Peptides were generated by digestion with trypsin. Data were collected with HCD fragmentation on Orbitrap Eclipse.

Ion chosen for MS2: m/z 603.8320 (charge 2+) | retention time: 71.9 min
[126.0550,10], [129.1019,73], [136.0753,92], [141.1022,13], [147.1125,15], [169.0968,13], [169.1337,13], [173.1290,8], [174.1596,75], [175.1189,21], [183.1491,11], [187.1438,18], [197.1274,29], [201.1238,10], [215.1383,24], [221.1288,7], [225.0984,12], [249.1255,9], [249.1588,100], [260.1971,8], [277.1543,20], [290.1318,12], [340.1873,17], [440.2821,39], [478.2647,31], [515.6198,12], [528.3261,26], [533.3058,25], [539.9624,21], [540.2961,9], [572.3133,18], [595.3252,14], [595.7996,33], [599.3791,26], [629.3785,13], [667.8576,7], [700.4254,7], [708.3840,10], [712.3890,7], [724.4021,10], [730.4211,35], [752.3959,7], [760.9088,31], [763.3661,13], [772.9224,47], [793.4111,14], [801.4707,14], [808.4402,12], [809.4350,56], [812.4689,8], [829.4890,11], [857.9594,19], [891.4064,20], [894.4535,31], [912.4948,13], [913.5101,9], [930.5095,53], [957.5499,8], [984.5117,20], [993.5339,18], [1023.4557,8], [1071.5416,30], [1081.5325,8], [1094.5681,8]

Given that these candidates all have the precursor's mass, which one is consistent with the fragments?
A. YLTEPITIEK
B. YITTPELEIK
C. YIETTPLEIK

C, YIETTPLEIK.

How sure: 0.99
Fragment assignments:
mz,ion
249.1588,a2
136.0753,immonium Y
129.1019,y1-H2O
930.5095,y8
599.3791,y5
277.1543,b2
340.1873,internal PLE
147.1125,y1
801.4707,y7
595.3252,prec-NH3(2+)
912.4948,y8-H2O
260.1971,y2
700.4254,y6